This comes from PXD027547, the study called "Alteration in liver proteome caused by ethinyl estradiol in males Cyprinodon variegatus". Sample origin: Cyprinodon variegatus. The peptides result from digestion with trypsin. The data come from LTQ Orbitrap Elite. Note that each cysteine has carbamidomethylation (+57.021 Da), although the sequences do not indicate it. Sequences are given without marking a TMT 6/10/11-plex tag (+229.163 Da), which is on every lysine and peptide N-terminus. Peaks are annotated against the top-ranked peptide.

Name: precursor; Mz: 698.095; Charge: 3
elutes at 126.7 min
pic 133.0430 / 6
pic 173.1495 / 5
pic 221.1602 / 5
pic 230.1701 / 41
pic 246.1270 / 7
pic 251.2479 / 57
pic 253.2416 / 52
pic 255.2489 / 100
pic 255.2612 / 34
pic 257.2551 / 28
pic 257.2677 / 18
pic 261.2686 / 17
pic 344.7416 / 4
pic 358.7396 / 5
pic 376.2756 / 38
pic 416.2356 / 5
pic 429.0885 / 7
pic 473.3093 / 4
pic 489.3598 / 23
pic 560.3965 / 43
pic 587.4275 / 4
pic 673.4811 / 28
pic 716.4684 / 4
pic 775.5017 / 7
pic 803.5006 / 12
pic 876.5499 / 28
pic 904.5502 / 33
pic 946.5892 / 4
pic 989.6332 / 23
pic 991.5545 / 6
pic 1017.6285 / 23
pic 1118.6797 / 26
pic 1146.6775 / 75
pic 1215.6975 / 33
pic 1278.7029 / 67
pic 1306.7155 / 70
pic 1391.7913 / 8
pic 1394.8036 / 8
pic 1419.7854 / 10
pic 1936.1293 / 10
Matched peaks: 376.2756 (y_1) | 489.3598 (y_2) | 560.3965 (y_3) | 673.4811 (y_4) | 946.5892 (y_6) | 587.4275 (b_1) | 716.4684 (b_2) | 358.7396 (b_2++) | 803.5006 (b_3) | 904.5502 (b_4) | 1017.6285 (b_5) | 1146.6775 (b_6) | 1306.7155 (b_7) | 1419.7854 (b_8) | 775.5017 (a_3) | 876.5499 (a_4) | 989.6332 (a_5) | 1118.6797 (a_6) | 1391.7913 (a_8) | 133.0430 (immonium C(cam)) | 230.1701 (cleaved tag)
Best match: KESTLECIIAIK, probability 99%
PTMs: only the fixed ones | Monoisotopic mass: 2091.2582 Da | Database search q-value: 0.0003 | Source protein: Serotransferrin (A0A3Q2DRA0) | Residues: 52-63 | Species: Cyprinodon variegatus | Measured neutral mass: 2091.263 Da